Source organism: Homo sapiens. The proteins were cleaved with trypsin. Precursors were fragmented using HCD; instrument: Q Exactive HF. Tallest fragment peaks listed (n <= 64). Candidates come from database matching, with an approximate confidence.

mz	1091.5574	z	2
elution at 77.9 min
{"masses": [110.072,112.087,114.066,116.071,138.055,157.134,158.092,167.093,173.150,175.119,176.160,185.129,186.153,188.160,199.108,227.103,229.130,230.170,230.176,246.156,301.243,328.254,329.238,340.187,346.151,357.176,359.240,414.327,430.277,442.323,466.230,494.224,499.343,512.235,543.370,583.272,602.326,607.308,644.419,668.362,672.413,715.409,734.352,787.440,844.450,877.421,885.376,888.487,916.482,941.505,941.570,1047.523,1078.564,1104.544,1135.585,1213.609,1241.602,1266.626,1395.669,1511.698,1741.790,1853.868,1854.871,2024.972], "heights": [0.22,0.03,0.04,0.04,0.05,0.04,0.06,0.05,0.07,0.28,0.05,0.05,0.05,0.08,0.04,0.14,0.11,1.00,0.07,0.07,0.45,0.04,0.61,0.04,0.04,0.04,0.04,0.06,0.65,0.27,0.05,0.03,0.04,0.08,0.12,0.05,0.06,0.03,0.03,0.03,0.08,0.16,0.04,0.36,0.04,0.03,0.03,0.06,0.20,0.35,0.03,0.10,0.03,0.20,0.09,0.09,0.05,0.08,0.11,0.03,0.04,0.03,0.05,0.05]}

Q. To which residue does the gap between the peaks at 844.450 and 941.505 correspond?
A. It works out to 97.055, which fits proline (P) (residue mass 97.053).

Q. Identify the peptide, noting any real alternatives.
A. {"(+229.16)-VLTEDEMGHPEIGDAIAR": "high, 99%"}

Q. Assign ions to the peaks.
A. 110.072 H immonium; 112.087 R-NH3 immonium; 157.134 int AI-CO; 158.092 y1-NH3; 175.119 y1; 185.129 int AI; 199.108 int PE-CO; 227.103 int PE; 229.130 y2-NH3; 230.170 intact tag; 246.156 y2; 301.243 a1; 329.238 b1; 340.187 int PEI; 357.176 int IGDA; 359.240 y3; 414.327 a2; 430.277 y4; 442.323 b2; 512.235 int PEIGD; 543.370 b3; 583.272 int PEIGDA; 602.326 y6; 644.419 a4; 672.413 b4; 715.409 y7; 734.352 b11^2+; 787.440 b5; 844.450 y8; 888.487 a6; 916.482 b6; 941.505 y9; 1047.523 b7; 1078.564 y10; 1104.544 b8; 1135.585 y11; 1213.609 a9; 1241.602 b9; 1266.626 y12; 1395.669 y13; 1853.868 y17; 1854.871 y17 isotope

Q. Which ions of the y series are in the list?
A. y1, y2, y3, y4, y6, y7, y8, y9, y10, y11, y12, y13 and y17.

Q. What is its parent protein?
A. Farnesyl pyrophosphate synthase (FDPS, P14324), residues 93 to 110.